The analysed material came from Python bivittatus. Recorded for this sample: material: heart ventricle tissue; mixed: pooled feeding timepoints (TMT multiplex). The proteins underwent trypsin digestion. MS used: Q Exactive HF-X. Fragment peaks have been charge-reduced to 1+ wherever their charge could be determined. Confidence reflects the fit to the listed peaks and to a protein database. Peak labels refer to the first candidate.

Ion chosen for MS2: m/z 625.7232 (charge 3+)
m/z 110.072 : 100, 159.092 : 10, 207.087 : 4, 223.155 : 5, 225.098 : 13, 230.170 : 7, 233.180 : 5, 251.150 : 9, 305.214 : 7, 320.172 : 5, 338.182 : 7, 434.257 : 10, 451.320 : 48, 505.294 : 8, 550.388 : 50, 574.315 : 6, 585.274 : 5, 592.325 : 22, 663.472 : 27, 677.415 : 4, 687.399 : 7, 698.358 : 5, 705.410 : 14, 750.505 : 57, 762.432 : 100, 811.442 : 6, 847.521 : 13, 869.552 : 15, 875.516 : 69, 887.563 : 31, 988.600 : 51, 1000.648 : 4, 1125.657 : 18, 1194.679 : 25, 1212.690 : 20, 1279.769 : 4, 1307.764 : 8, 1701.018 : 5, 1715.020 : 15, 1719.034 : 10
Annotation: [(451.320, "y1"), (550.388, "y2"), (663.472, "y3"), (750.505, "y4"), (887.563, "y5"), (1000.648, "y6"), (434.257, "b1"), (505.294, "b2"), (592.325, "b3"), (705.410, "b4"), (762.432, "b5"), (875.516, "b6"), (988.600, "b7"), (1125.657, "b8"), (1212.690, "b9"), (869.552, "y5-H2O"), (574.315, "b3-H2O"), (687.399, "b4-H2O"), (1194.679, "b9-H2O"), (1307.764, "b10-H2O"), (677.415, "a4"), (847.521, "a6"), (207.087, "int HS-H2O"), (223.155, "int LH-CO"), (225.098, "int HS"), (251.150, "int LH"), (320.172, "int LHS-H2O"), (338.182, "int LHS"), (110.072, "Imm-H"), (305.214, "intact tag")]
Proposed peptide: [TMTpro]-EASIGILHSIVK[TMTpro] [0.99]
Modifications: a TMTpro tag on the N-terminus and a TMTpro tag on K12
Elemental formula: C73[13C]14H149N17[15N]4O23
Theoretical neutral mass: 1874.1486 Da
Precursor error: -0.5 ppm
Intensity explained: 91%
Cleavages seen: 11 of 11
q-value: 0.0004
From protein: 26S proteasome non-ATPase regulatory subunit 11 (PSMD11, A0A9F2Q306)
Position in protein: 21-32
Protein's organism: Python bivittatus